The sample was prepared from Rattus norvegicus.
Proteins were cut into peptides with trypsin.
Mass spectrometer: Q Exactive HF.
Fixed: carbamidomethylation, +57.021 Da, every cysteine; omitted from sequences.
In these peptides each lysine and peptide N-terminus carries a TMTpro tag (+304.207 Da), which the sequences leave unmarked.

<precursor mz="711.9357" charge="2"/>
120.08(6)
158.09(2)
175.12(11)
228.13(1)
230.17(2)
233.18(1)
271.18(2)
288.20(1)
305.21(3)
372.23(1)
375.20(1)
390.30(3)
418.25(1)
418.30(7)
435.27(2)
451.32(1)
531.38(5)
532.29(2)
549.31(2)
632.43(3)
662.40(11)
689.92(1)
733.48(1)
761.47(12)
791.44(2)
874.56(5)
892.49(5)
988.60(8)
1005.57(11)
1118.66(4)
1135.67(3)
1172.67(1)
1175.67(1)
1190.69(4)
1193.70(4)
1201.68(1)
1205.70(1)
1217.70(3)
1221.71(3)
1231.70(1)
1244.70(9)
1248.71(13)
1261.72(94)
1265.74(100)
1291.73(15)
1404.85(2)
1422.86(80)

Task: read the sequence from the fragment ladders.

The neutral mass is 1421.857 Da for the 2+ precursor at m/z 711.9357.

In the y series, reading runs from the C-terminus and begins at water plus a proton (19.018):
y1 175.12: +156.10 = R
y2 288.20: +113.08 = L/I
y3 435.27: +147.07 = F
y4 549.31: +114.04 = N
y5 662.40: +113.09 = L/I
y6 791.44: +129.04 = E
y7 892.49: +101.05 = T
y8 1005.57: +113.08 = L/I
What is left from the last y ion to MH+: 417.29 = L/I with the terminal +304.21

The b-ion series, read from the N-terminus, with a start of 1.007 (one proton):
b1 418.30: +417.29 = L/I with the terminal +304.21
b2 531.38: +113.08 = L/I
b3 632.43: +101.05 = T
b4 761.47: +129.04 = E
b5 874.56: +113.09 = L/I
b6 988.60: +114.04 = N
b7 1135.67: +147.07 = F
Difference between MH+ less water and the last b ion: 269.18 = possibly L/I + R

The peptide in the match is LLTELNFLR, at 1421.857 Da by calculation. Note that the steps do not separate L from I.

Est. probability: 0.99
Explained peaks: 120.08 -> immonium F | 158.09 -> y1-NH3 | 175.12 -> y1 | 271.18 -> y2-NH3 | 288.20 -> y2 | 305.21 -> intact tag | 375.20 -> internal LNF | 390.30 -> a1 | 418.25 -> y3-NH3 | 418.30 -> b1 | 435.27 -> y3 | 531.38 -> b2 | 532.29 -> y4-NH3 | 549.31 -> y4 | 632.43 -> b3 | 662.40 -> y5 | 733.48 -> a4 | 761.47 -> b4 | 791.44 -> y6 | 874.56 -> b5 | 892.49 -> y7 | 988.60 -> b6 | 1005.57 -> y8 | 1135.67 -> b7 | 1422.86 -> prec